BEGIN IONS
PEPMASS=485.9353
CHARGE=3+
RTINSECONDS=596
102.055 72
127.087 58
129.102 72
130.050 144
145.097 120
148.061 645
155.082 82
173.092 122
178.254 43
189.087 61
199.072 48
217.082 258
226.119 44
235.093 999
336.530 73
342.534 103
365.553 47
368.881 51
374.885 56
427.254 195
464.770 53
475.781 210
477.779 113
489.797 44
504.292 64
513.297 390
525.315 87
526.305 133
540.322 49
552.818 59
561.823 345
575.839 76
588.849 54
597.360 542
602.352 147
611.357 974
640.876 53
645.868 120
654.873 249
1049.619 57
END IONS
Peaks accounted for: 148.061 y1 +E; 235.093 y2 +S; 173.092 b2 +AT; 464.770 b10^2+; 513.297 b11^2+ +P; 561.823 b12^2+ +P; 611.357 b13^2+ +V; 654.873 b14^2+ +S; 130.050 y1-H2O; 217.082 y2-H2O; 155.082 b2-H2O; 226.119 b3-H2O; 427.254 b9-H2O^2+; 504.292 b11-H2O^2+; 552.818 b12-H2O^2+; 602.352 b13-H2O^2+; 645.868 b14-H2O^2+; 145.097 a2; 102.055 immonium E
Ranked matches:
- ATAGKRKASGPPVSE | 0.90
Formula: C61H106N20O21
Bond coverage: 6 of 14
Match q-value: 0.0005
Protein's organism: Homo sapiens

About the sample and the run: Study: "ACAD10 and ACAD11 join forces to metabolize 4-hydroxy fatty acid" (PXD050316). Sample species: Homo sapiens. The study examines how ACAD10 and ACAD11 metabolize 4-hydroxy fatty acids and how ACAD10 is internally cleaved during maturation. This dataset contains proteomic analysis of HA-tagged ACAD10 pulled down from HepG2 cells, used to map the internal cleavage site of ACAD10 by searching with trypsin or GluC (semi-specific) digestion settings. The sample: material: cell lysate affinity pull-down; extract: anti-HA pull-down. Proteolytic enzyme: Glu-C. Spectra were acquired by HCD fragmentation; the instrument was Orbitrap Fusion Lumos.